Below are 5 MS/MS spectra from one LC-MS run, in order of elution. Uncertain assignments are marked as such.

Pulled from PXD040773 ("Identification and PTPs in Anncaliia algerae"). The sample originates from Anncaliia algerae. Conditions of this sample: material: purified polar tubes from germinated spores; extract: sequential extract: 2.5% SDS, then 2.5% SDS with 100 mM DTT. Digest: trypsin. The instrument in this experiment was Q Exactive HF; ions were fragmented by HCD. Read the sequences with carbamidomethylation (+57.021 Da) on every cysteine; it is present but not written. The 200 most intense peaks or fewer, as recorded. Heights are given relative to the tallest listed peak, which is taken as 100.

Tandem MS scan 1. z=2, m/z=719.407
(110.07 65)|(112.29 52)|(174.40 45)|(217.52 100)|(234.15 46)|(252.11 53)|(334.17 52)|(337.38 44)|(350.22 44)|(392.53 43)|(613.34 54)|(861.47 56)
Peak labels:
- 234.15: y2 +SK
- 861.47: y8
- 613.34: y11^2+ +HNL
- 350.22: b3 +VLH
- 252.11: internal-HN
- 110.07: Imm-H
ID: VLHNLTQVGEISK
Match confidence: 90%
Other possibilities: n/a

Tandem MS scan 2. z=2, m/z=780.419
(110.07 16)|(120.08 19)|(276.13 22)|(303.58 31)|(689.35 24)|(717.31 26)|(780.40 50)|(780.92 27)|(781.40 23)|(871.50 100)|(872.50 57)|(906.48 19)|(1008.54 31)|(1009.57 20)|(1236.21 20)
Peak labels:
- 871.50: y8
- 1008.54: y9 +H
- 276.13: b3 +FGA
- 689.35: b6 +LYH
- 110.07: Imm-H
- 120.08: Imm-F
- 872.50: y8 isotope
ID: FGALYHPNTLITGR
Match confidence: 60%
Other possibilities: n/a

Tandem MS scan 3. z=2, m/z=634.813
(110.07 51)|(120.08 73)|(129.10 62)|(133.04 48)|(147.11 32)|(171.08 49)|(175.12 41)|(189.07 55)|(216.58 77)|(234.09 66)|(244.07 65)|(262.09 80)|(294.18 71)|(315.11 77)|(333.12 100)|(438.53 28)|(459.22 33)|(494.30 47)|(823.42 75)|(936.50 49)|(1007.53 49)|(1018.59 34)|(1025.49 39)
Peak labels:
- 147.11: y1 +K
- 294.18: y2 +F
- 494.30: y4 +SI
- 823.42: y7 +AEE
- 936.50: y8 +L
- 1007.53: y9 +A
- 262.09: b2 +CT
- 333.12: b3 +A
- 129.10: y1-H2O
- 244.07: b2-H2O
- 315.11: b3-H2O
- 133.04: a1
- 234.09: a2
- 120.08: Imm-F
ID: CTALAEESIFK
Match confidence: 99%
Other possibilities: n/a

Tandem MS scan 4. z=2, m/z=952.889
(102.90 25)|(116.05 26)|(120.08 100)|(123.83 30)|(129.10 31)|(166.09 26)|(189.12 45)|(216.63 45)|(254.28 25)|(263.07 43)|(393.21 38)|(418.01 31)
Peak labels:
- 189.12: y2 +GL
- 393.21: y4 +FG
- 120.08: Imm-F
ID: KVEEEEDEDFDM(ox)FGGL
Match confidence: 60%
Other possibilities: n/a

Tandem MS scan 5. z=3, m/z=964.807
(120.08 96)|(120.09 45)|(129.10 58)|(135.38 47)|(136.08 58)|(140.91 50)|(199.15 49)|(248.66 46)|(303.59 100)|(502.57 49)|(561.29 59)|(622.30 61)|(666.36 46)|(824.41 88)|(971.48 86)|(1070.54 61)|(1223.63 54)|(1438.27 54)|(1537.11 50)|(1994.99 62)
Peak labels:
- 824.41: y7
- 971.48: y8 +F
- 1070.54: y9 +V
- 622.30: b5
- 561.29: b10^2+
- 129.10: y1-H2O
- 120.08: Imm-F
- 136.08: Imm-Y
ID: KGYCLPTSITSAEDVEAVFYTDAVQK
Match confidence: 60%
Other possibilities: n/a